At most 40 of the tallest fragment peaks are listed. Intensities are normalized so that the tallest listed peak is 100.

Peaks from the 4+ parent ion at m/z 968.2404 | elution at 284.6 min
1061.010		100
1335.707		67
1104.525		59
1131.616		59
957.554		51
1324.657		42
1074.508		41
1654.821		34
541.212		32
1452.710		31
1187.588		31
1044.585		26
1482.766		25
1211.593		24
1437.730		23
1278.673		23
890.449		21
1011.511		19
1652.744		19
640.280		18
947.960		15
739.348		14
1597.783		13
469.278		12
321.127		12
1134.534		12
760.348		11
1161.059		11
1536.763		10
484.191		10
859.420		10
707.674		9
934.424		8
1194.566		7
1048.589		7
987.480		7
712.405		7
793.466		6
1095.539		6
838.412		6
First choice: [+42.0106]-MFYGVVVKPGQTVTLSPEDGGEVLHLSQVC[+57.0215]MPQPK (99%)
Mods: acetylation on the N-terminus and carbamidomethylation on C30
Precursor mass error: +3.2 ppm
Share of listed intensity explained: 59%
Cleavages seen: 21 of 34
Protein match: 46 kDa FK506-binding nuclear protein, putative (BN1205_073950, B6KBN3)
Protein positions: 1-35
Species: Toxoplasma gondii
Observed mass: 3868.932 Da
Interpreted peaks:
mz,ion
321.127,b2
469.278,y4
484.191,b3
541.212,b4
640.280,b5
707.674,y19(3+)
739.348,b6
760.348,y6
838.412,b7
859.420,y7
890.449,y16(2+)
947.960,y17(2+)
987.480,y8
1011.511,y28(3+)
1061.010,y19(2+)
1074.508,y9
1104.525,y20(2+)
1161.059,y21(2+)
1187.588,y10
1211.593,y22(2+)
1324.657,y11
1437.730,y12
1452.710,y27(2+)

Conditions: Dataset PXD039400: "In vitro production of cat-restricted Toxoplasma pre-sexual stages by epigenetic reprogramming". Species in the dataset: Homo sapiens and Toxoplasma gondii RH. Conditions of this sample: strain: RH AP2XII-1 mAID / AP2XI-2 mAID; material: infected human foreskin fibroblast cells; genotype: AP2XII-1 and AP2XI-2 conditional double knockdown (auxin-inducible degron); treatment: indole-3-acetic acid (AP2 depletion); time: 48 h; medium: DMEM with 10% fetal bovine serum. Cleaved with trypsin. Tandem mass spectra were obtained on Q Exactive HF.